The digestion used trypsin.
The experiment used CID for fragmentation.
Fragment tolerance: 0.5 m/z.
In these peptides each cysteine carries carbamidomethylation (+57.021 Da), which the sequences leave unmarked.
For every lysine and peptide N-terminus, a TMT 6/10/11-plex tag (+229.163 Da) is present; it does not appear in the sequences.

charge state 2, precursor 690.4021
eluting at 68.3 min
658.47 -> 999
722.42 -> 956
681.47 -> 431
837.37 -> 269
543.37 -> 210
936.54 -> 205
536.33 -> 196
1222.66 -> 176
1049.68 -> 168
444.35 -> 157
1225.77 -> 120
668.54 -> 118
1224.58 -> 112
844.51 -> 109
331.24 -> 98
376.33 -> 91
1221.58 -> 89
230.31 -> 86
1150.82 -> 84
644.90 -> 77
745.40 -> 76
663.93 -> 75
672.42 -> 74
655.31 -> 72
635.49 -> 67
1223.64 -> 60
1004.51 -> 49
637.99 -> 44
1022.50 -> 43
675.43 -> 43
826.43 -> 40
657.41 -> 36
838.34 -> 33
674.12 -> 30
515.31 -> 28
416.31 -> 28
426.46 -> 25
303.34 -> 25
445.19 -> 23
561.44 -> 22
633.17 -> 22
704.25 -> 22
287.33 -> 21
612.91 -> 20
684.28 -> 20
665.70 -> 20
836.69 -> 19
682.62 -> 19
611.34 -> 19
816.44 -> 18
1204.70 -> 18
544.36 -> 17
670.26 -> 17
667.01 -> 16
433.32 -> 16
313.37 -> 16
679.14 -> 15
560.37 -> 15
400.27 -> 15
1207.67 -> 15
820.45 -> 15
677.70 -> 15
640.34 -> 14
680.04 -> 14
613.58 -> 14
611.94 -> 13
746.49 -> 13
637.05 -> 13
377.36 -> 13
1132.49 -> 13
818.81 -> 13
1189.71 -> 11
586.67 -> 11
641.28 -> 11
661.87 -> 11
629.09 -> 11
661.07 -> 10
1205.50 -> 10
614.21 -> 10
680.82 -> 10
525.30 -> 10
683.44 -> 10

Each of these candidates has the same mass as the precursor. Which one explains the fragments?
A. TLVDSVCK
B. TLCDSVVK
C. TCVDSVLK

(A)

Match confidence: near certain, 99%
Ion assignments: 303.34 -> a1, 331.24 -> b1, 376.33 -> y1, 377.36 -> y1 13C, 416.31 -> a2, 426.46 -> b2-H2O, 444.35 -> b2, 445.19 -> b2 13C, 515.31 -> a3, 536.33 -> y2, 543.37 -> b3, 544.36 -> b3 13C, 635.49 -> y3, 658.47 -> b4, 681.47 -> p-H2O 2+, 722.42 -> y4, 745.40 -> b5, 746.49 -> b5 13C, 826.43 -> b6-H2O, 837.37 -> y5, 838.34 -> y5 13C, 844.51 -> b6, 936.54 -> y6, 1004.51 -> b7, 1049.68 -> y7